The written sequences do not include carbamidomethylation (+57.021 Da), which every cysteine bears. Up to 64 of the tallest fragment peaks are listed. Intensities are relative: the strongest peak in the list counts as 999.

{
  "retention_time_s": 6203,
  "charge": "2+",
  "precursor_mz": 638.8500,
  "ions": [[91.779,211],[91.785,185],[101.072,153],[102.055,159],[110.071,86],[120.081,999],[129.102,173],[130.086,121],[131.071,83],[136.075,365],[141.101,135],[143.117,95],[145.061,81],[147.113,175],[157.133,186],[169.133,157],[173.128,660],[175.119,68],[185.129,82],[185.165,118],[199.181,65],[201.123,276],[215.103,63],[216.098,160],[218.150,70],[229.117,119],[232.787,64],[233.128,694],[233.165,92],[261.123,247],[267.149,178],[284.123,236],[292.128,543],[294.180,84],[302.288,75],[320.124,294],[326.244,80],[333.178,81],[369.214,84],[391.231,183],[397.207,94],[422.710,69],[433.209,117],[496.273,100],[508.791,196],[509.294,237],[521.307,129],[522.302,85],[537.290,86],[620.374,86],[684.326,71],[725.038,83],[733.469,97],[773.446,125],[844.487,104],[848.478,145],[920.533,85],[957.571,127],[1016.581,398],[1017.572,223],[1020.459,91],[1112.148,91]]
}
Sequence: PYPADIVVQFK
Estimated probability: 99%
Other possibilities: none
Modified residues: none | Molecular formula: C62H93N13O16 | Backbone bonds with an ion: 7 of 10 | From protein: Contactin-1 (Cntn1, P12960) | Taxon: Mus musculus
Fragment matches: 101.072 -> immonium Q, 120.081 -> immonium F, 129.102 -> y1-H2O, 130.086 -> y1-NH3, 136.075 -> immonium Y, 147.113 -> y1, 233.128 -> a2, 261.123 -> b2, 284.123 -> internal PAD, 294.180 -> y2, 397.207 -> internal PADI, 496.273 -> internal PADIV, 508.791 -> y9++, 509.294 -> y9++ 13C, 521.307 -> y4, 620.374 -> y5, 733.469 -> y6, 848.478 -> y7, 1016.581 -> y9

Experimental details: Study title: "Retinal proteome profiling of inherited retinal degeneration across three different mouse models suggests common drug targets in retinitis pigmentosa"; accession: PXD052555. Taxon: Mus musculus. Experimental condition: material: retina; genotype: Pde6b rd10 homozygous; health: retinitis pigmentosa model; time: postnatal day 38; setting: dark rearing to postnatal day 28, then cyclic light rearing for 9 days; sex: female. Enzyme: trypsin. Which instrument and fragmentation? Q Exactive and HCD.